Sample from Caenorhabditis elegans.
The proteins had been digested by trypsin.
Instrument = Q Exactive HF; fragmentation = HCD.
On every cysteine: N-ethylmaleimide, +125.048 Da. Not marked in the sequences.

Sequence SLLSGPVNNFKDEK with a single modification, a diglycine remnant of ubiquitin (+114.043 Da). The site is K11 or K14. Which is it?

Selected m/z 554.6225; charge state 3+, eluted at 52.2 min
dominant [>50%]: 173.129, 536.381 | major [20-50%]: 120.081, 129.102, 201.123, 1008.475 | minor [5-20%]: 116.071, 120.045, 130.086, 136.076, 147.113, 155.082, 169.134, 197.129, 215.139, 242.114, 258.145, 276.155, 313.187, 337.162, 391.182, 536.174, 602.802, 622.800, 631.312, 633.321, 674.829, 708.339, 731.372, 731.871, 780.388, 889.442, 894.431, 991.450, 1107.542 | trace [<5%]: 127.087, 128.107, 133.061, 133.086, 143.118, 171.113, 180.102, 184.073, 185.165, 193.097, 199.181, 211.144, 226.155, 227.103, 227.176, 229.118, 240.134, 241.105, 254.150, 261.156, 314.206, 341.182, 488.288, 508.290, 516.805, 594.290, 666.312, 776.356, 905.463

Take y1 at 147.113, y2 at 276.155 and y3 at 391.182: this evidence fits K11 and not K14. Assigned site K11: SLLSGPVNNFK[+114.0429]DEK.

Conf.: 0.99
Annotation:
- y1, 147.113
- y2, 276.155
- y3, 391.182
- y4, 633.321
- y5, 780.388
- y6, 894.431
- y7, 1008.475
- y8, 1107.542
- y9^2, 602.802
- y10^2, 631.312
- y11^2, 674.829
- y12^2, 731.372
- b2, 201.123
- b3, 314.206
- y1-H2O, 129.102
- y1-NH3, 130.086
- y2-H2O, 258.145
- y7-NH3, 991.450
- y9-NH3^2, 594.290
- y10-NH3^2, 622.800
- y11-NH3^2, 666.312
- a2, 173.129
- int GP-CO, 127.087
- int GP, 155.082
- int PV-CO, 169.134
- int PV, 197.129
- int LL-CO, 199.181
- int LL, 227.176
- int SGP, 242.114
- int GPV, 254.150
- int SGPV, 341.182
- Imm-F, 120.081
- y12^2+i, 731.871